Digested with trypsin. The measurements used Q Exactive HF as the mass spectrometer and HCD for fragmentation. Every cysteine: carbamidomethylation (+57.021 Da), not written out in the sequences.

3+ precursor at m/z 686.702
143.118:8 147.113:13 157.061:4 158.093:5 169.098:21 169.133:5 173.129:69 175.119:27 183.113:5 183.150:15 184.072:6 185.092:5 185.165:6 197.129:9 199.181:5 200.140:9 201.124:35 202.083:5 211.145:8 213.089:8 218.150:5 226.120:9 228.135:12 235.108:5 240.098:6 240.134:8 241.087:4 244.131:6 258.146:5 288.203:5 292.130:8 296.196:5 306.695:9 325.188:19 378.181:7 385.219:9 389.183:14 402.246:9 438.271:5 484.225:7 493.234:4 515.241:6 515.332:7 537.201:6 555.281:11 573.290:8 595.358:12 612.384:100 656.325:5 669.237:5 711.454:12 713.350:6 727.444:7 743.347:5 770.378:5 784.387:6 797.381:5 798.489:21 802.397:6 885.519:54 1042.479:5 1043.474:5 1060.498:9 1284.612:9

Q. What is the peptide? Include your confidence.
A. ETDKVTGANSGISSVPINLR 99%

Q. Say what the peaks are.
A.
y1	175.119
y2	288.203
y3	402.246
y4	515.332
y5	612.384
y5^2+	306.695
y6	711.454
y7	798.489
y8	885.519
b5	573.290
b8	802.397
b11	1060.498
y1-NH3	158.093
y3-NH3	385.219
y5-NH3	595.358
b2-H2O	213.089
b5-H2O	555.281
b6-H2O	656.325
b7-H2O	713.350
b8-H2O	784.387
b10-H2O^2+	493.234
b11-H2O	1042.479
b11-NH3	1043.474
internal VP-CO	169.133
internal VT-CO	173.129
internal VT-H2O	183.113
internal PI-CO	183.150
internal NS-H2O	184.072
internal VP	197.129
internal IN-CO	200.140
internal VT	201.124
internal NS	202.083
internal PI	211.145
internal IN	228.135
internal VTG-H2O	240.134
internal DK	244.131
internal VTG	258.146
internal PIN	325.188
internal PINL	438.271

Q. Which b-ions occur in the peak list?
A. b5, b8 and b11.

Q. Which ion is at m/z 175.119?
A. The identity of the m/z 175.119 peak is y1: the last residue (R), charge 1+.